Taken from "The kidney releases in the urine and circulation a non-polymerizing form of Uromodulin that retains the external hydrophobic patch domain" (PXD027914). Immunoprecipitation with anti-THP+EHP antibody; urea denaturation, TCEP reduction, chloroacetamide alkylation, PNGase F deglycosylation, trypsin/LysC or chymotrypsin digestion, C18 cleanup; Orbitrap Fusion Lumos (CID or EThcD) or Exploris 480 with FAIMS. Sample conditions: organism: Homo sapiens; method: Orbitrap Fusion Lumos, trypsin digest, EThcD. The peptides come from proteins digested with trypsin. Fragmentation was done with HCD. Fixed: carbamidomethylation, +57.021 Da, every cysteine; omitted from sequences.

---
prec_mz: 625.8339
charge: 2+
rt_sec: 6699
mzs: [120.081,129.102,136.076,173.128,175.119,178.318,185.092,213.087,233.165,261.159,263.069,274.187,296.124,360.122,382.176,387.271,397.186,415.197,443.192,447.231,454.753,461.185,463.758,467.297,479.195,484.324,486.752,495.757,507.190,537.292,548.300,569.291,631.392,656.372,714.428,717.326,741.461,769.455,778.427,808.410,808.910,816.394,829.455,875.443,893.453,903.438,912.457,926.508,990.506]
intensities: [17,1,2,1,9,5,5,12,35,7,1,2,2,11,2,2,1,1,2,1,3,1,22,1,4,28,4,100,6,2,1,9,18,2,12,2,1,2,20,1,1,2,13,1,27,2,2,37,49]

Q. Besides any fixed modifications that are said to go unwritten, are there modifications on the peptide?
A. Reportable modification: yes; oxidation on M5.

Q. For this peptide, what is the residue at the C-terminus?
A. That is arginine (R).

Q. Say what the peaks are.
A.
y1	175.12
y2	274.19
y3	387.27
y4	484.32
y5	631.39
y6	778.43
y7	893.45
y7^2	447.23
y8	990.51
y8^2	495.76
y9^2	569.29
b2	261.16
y4-NH3	467.30
y6-CH4SO	714.43
y7-CH4SO	829.46
y7-H2O	875.44
y8-CH4SO	926.51
y8-CH4SO^2	463.76
y8-H2O^2	486.75
y9-CH4SO^2	537.29
a2	233.17
internal PD-CO	185.09
internal PD	213.09
internal DM[Oxidation]	263.07
internal PDM[Oxidation]	360.12
internal FPDM[Oxidation]	507.19
internal PDM[Oxidation]FPL	717.33
immonium F	120.08

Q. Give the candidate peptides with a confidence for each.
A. LFPDM[Oxidation]FPLVR
Estimated confidence: 99%
Other contenders: -